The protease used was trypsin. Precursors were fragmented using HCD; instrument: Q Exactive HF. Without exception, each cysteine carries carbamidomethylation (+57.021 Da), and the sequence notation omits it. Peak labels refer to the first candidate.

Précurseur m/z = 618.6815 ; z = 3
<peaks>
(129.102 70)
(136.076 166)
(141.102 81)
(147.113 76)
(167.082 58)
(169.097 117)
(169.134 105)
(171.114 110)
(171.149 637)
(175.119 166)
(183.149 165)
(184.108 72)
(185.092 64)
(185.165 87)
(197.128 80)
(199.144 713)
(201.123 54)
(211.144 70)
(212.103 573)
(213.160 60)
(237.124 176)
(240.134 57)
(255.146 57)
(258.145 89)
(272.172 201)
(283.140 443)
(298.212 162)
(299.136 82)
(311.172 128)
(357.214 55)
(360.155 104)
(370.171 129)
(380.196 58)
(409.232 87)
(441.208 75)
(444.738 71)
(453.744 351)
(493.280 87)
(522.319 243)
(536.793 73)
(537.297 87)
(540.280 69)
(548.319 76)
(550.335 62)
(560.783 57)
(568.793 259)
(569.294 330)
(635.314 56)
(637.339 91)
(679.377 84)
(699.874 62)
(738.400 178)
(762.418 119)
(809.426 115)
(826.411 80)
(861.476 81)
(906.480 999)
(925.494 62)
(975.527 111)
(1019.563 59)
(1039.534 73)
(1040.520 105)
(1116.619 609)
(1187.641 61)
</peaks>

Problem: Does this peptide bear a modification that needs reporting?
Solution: No, nothing to report.

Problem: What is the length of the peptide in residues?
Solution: A total of 18 residues.

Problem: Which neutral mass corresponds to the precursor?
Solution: The value is 1853.023 Da, the product of (m/z − 1.00728) and 3.

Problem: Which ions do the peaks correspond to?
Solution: {"y1": 175.119, "y2": 272.172, "y3": 409.232, "y4": 522.319, "y5": 637.339, "y7": 809.426, "y8": 906.480, "y8++": 453.744, "y9": 1019.563, "y10": 1116.619, "y13++": 699.874, "b2": 199.144, "b3": 298.212, "y2-NH3": 255.146, "y8-H2O++": 444.738, "a2": 171.149, "int. AP-CO": 141.102, "int. SP-H2O": 167.082, "int. AP": 169.097, "int. VA": 171.114, "int. PI-CO": 183.149, "int. PN-CO": 184.108, "int. SP": 185.092, "int. PI": 211.144, "int. PN": 212.103, "int. VAS-H2O": 240.134, "int. VAS": 258.145, "int. PNA": 283.140, "int. SPN": 299.136, "int. VVAS": 357.214, "int. ASPN": 370.171, "int. PNAP": 380.196, "int. PNAPI": 493.280, "int. PATDLH": 635.314}

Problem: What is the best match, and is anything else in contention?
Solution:
  VVVASPNAPIPATDLHPR - near certain, 99%

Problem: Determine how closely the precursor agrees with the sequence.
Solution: Theoretical m/z = 618.6793, thus error = +3.6 ppm.

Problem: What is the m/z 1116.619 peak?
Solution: m/z 1116.619 corresponds to y10, i.e. the last 10 residues (PIPATDLHPR), charge 1+.